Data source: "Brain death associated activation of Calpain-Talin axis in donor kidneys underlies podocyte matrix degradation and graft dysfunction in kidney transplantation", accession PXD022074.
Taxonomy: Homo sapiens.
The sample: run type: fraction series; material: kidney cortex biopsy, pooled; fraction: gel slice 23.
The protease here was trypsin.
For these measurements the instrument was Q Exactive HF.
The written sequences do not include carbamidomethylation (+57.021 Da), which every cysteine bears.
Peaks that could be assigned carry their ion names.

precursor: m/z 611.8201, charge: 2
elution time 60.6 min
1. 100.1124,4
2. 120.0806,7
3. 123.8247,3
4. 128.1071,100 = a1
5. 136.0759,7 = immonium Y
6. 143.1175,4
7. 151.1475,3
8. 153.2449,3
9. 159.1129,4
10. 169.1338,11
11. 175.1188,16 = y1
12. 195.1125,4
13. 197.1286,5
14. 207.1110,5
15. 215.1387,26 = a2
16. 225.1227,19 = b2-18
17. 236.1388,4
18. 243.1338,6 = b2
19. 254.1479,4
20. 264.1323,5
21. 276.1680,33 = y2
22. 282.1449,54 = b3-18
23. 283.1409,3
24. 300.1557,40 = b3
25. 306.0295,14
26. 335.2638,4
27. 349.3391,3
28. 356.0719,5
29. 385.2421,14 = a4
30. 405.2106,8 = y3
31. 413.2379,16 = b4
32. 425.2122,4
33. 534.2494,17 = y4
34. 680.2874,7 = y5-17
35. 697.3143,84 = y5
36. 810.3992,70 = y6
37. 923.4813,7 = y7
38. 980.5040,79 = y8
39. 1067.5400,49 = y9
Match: (ac)-ISGLIYEETR, 0.90
PTMs: acetylation on the N-terminus; Calculated mass: 1221.6241 Da; Mass error: +1.2 ppm; Share of listed intensity explained: 87%; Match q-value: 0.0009; From protein: Histone H4 (H4C1, P62805); Taxon: Homo sapiens; Precursor neutral mass: 1221.626 Da